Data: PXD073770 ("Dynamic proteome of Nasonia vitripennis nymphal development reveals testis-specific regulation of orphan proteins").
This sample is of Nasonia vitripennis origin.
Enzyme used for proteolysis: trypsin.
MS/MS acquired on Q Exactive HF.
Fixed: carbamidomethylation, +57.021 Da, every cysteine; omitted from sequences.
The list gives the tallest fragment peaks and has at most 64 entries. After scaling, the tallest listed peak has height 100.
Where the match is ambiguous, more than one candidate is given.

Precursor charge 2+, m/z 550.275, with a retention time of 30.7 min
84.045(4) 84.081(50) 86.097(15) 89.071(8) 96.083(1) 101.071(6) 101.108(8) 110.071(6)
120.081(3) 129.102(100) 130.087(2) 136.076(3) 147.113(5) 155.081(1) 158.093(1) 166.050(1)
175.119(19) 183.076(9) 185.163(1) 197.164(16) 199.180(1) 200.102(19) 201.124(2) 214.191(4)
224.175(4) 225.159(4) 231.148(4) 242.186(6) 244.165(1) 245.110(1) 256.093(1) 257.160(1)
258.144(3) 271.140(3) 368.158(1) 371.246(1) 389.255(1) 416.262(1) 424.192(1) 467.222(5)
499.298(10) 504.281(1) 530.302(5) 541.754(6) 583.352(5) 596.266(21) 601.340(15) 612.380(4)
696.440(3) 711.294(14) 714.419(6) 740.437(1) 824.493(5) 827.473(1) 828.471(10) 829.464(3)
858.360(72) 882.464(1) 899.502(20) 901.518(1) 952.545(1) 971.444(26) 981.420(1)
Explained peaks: y1 175.119, y3 467.222, y4 596.266, y5 711.294, y6 858.360, y7 971.444, b2 242.186, b3 389.255, b4 504.281, y1-NH3 158.093, b2-H2O 224.175, b2-NH3 225.159, b3-H2O 371.246, a1 101.108, a2 214.191, precursor-NH3^2 541.754, immonium E-H2O 84.045, immonium K-NH3 84.081, immonium L/I 86.097, immonium F 120.081, immonium Y 136.076
Assignment: KIFDEYER
Certainty: 0.99
Close rivals: none found
Chemical formula: C50H74N12O16; Theoretical neutral mass: 1098.5346 Da; Matched intensity: 48%; Cleavages seen: 6 of 7; Taxon: Nasonia vitripennis; Residues whose order the peaks leave open: Y6-E7